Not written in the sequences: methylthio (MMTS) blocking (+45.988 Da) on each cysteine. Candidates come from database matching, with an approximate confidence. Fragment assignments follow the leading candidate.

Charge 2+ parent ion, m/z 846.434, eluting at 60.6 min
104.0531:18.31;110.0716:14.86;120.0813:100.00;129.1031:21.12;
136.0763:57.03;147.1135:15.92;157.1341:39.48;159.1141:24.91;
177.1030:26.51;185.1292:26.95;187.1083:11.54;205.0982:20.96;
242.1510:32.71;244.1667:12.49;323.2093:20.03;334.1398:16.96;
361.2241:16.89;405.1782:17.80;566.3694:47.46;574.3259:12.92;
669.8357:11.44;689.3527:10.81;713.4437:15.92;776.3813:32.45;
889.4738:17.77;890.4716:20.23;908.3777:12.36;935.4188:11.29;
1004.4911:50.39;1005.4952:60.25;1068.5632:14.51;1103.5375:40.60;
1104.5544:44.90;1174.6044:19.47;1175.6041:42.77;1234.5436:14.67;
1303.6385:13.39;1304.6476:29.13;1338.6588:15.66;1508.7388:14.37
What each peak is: none made
Candidate sequences: no confident match

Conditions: The material is from Saccharomyces cerevisiae. The sample: material: mitochondria; method: Orbitrap Exploris 480, DDA positive mode. enzyme=trypsin.